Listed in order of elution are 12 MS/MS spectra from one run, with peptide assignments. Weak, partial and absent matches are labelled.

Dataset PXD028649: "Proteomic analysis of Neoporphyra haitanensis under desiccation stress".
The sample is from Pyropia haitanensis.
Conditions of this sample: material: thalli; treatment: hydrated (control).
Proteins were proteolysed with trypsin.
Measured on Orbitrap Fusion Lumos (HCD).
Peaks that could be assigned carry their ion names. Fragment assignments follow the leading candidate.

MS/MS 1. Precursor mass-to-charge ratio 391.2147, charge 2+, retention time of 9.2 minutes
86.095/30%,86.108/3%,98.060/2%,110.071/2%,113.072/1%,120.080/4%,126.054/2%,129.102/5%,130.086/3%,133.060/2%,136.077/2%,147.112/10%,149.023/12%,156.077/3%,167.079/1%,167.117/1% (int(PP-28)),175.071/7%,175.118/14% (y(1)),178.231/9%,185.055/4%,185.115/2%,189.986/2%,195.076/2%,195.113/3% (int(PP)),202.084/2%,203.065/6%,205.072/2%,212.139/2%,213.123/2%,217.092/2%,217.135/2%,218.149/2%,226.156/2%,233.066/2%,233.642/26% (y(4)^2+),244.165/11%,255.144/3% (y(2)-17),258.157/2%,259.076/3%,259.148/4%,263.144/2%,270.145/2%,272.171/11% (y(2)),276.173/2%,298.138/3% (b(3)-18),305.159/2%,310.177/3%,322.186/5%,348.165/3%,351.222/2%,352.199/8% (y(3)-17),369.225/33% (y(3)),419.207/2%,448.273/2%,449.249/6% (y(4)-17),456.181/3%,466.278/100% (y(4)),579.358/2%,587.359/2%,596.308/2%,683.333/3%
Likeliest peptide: (+42.01)-ATTPPPR
Posterior probability: 70%
Measured neutral mass: 780.415 Da

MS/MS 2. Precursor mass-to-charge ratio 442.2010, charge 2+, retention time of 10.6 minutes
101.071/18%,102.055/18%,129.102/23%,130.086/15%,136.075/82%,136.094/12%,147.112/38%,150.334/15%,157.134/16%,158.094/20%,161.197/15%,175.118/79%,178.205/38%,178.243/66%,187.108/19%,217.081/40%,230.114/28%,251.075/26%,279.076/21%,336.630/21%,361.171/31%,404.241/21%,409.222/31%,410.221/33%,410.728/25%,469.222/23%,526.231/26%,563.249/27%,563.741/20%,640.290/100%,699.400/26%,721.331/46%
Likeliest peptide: unknown
Measured neutral mass: 882.387 Da

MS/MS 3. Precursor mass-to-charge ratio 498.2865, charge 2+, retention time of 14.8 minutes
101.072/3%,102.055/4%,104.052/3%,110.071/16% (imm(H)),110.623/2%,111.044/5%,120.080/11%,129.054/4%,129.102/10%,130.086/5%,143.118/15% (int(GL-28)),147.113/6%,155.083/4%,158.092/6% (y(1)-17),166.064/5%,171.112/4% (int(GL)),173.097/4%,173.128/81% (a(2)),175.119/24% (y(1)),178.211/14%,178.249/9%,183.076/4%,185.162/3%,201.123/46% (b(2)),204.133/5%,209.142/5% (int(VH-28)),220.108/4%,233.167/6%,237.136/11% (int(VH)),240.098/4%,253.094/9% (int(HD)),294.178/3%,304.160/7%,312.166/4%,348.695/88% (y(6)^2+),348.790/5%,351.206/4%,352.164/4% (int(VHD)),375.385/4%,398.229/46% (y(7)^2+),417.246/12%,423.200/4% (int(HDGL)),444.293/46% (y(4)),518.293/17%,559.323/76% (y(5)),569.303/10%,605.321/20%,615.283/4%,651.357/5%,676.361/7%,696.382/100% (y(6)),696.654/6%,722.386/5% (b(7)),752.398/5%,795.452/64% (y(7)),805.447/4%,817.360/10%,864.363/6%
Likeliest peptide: SIVHDGLVR
Posterior probability: 95%
Calculated mass: 994.5560 Da; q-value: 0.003; Measured neutral mass: 994.558 Da; Residues the ladder does not order: S1-I2, G6-L7

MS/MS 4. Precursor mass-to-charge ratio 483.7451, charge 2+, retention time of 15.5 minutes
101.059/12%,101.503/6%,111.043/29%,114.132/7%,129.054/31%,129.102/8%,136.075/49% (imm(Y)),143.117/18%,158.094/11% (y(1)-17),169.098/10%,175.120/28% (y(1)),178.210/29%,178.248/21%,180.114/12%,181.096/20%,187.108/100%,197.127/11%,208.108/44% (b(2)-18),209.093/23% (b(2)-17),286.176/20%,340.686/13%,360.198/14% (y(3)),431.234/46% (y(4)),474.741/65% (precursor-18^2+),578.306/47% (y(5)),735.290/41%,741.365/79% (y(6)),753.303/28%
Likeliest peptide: QPYFANAR
Posterior probability: 95%
Calculated mass: 965.4719 Da; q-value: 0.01; Measured neutral mass: 965.476 Da; Residues the ladder does not order: Q1-P2, N6-A7

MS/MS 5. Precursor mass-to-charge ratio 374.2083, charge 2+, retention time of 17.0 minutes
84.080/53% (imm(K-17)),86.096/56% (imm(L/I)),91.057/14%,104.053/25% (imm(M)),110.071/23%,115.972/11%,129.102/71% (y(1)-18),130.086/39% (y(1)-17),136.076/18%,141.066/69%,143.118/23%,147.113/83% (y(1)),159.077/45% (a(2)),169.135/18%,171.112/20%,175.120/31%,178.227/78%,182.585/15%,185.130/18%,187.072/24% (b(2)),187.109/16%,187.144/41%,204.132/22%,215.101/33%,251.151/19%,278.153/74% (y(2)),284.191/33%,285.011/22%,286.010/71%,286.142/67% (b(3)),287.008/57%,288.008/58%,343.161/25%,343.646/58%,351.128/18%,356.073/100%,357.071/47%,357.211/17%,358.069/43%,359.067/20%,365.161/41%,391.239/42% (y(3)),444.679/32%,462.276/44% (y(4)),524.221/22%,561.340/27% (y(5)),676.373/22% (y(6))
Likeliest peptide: ADVALMK
Posterior probability: 95%
Calculated mass: 746.3997 Da; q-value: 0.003; Measured neutral mass: 746.402 Da; Residues the ladder does not order: none

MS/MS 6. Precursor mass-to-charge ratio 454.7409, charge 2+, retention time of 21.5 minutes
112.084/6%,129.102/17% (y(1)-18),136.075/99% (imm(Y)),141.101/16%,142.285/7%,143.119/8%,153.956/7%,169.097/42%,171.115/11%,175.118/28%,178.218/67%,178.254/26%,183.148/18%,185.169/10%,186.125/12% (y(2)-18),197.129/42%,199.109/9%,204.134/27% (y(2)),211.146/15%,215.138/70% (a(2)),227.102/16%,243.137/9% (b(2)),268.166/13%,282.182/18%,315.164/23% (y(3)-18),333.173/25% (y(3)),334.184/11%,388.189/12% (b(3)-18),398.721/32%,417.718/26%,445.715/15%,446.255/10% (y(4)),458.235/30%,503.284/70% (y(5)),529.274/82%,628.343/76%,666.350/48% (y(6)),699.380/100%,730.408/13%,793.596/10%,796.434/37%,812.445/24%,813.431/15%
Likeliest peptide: EIYGLEGK
Posterior probability: 90%
Calculated mass: 907.4651 Da; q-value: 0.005; Measured neutral mass: 907.467 Da; Residues the ladder does not order: E1-I2, G7-K8

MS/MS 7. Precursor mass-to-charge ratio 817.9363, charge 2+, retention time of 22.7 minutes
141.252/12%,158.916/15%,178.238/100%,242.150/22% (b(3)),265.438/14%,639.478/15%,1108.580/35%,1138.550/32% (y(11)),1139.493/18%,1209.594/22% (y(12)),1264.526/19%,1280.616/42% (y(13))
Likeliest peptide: IAGLAAGSSSETTTLQK
Posterior probability: 90%
Calculated mass: 1633.8523 Da; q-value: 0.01; Measured neutral mass: 1633.858 Da; Residues the ladder does not order: I1-G3, G7-K17

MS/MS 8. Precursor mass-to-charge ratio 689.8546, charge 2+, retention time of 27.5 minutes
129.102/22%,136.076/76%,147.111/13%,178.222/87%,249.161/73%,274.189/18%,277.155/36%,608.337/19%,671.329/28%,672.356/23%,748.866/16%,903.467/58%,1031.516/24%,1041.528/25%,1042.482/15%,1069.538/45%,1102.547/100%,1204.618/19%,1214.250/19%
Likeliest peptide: unidentified
Measured neutral mass: 1377.695 Da

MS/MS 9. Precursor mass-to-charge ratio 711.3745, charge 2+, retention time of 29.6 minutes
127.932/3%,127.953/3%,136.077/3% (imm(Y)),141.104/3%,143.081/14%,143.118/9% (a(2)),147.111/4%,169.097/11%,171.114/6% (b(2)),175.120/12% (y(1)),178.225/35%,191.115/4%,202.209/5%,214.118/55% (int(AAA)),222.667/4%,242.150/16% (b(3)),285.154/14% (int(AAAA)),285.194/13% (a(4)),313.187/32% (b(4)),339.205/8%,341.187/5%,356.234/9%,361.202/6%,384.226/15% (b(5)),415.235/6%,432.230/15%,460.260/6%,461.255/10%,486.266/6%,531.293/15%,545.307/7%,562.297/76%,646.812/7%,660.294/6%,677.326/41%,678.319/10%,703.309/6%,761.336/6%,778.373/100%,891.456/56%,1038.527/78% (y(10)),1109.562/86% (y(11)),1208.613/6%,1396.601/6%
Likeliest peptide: VAAAAAGATSLEAYR
Posterior probability: 75%
Measured neutral mass: 1420.734 Da

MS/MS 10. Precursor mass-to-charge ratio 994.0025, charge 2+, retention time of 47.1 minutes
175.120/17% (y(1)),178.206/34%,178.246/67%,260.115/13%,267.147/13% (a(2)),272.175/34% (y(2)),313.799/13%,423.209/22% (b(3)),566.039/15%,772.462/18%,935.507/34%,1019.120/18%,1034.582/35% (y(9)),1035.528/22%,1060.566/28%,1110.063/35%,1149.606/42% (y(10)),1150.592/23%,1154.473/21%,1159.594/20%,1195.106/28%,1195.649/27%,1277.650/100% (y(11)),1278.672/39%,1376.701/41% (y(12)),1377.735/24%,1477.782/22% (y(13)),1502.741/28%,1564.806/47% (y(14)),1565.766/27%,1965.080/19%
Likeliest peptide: FFQSTVQDLYANTLSPR
Posterior probability: 99%
Calculated mass: 1985.9847 Da; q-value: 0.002; Measured neutral mass: 1985.990 Da; Residues the ladder does not order: F1-Q3, L9-S15

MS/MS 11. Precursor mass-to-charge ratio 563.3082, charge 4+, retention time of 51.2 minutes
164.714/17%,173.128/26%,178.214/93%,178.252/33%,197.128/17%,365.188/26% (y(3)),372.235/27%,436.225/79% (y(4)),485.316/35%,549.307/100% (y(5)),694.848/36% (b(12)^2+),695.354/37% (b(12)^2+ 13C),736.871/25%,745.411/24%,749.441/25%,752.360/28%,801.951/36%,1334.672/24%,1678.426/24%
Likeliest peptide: IKEEFDNGKDLVLTVLAAM(+15.99)K
Posterior probability: 60%
Measured neutral mass: 2249.204 Da

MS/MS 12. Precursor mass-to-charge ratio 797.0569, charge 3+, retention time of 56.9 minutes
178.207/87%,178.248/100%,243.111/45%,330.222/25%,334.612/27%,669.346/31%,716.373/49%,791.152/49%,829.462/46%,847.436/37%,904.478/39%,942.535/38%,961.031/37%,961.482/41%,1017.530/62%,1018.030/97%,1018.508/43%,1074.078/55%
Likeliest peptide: no peptide assigned
Measured neutral mass: 2388.149 Da